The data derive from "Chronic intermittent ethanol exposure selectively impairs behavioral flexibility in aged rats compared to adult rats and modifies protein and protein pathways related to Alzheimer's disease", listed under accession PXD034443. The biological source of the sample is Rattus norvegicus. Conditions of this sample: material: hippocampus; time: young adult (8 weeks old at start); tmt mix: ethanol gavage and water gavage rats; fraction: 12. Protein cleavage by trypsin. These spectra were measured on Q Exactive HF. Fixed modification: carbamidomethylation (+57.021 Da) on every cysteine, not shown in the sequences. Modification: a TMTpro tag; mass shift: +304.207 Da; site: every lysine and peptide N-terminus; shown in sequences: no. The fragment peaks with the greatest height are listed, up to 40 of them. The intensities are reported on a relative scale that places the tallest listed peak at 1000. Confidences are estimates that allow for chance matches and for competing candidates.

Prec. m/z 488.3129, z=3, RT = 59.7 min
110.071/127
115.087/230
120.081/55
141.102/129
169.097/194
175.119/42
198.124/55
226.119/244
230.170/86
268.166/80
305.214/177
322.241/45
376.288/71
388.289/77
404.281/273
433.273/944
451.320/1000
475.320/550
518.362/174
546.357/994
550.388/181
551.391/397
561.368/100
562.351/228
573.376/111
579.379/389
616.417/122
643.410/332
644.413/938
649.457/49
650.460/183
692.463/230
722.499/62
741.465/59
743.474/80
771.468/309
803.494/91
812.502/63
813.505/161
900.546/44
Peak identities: y1 +K (451.32), y2 +Q (579.38), y3 +I (692.46), b1 +Q (433.27), b2 +I (546.36), b3 +P (643.41), b4 +Q (771.47), y2-H2O (561.37), y2-NH3 (562.35), y4-NH3 (803.49), y5-NH3 (900.55), a2 (518.36), a4 (743.47), internal PQ-CO (198.12), internal PQ (226.12), whole tag (305.21)
What it could be:
- QIPQIQK - 0.99
Modifications: only the fixed ones | Elemental formula: C54[13C]14H117N13[15N]4O17 | Calculated monoisotopic mass: 1461.9164 Da | Matched intensity: 56% | Cleavages seen: 6 of 6 | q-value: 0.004 | Protein match: Sodium/potassium-transporting ATPase subunit beta-1 (Atp1b1, P07340) | Organism: Rattus norvegicus | Specificity: one end was not made by the enzyme